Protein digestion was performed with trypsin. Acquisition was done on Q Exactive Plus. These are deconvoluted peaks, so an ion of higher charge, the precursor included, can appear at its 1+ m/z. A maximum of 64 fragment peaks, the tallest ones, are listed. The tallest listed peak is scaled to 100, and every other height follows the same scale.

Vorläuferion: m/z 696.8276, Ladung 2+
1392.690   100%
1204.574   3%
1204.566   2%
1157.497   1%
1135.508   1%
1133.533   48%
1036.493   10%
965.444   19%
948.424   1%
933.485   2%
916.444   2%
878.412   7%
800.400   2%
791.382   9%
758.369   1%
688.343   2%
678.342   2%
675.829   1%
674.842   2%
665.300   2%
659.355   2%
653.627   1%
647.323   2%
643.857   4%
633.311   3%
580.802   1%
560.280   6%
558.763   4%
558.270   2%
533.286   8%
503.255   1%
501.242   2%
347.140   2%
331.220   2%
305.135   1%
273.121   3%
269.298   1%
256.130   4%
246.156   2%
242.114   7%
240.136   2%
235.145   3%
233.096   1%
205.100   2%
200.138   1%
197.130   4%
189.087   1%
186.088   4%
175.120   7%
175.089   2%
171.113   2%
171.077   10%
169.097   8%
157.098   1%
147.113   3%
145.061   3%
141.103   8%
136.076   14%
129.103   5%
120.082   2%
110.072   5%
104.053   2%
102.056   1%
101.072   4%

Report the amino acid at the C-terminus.
Asparagine, symbol N.

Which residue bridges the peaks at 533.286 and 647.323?
That is a gap of 114.037, so it matches asparagine (N) (residue mass 114.043).

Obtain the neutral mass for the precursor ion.
By the relation M = (m/z − 1.00728) × 2, M is 1391.641 Da.

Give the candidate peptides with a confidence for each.
STAPASSGSNPFRN
Est. probability: 99%

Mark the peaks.
y4 533.286, y5 647.323, y7 791.382, y8 878.412, y9 965.444, y10 1036.493, y11 1133.533, y12 1204.574, b2 189.087, y9-NH3 948.424, y11-H2O(2+) 558.270, y11-NH3(2+) 558.763, b2-H2O 171.077, b3-H2O 242.114, int APA 240.136, int PAS 256.130, immonium F 120.082

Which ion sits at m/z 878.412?
It is y8 at m/z 878.412: the last 8 residues (SGSNPFRN), charge 1+.

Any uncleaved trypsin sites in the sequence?
Missed after R13; count 1.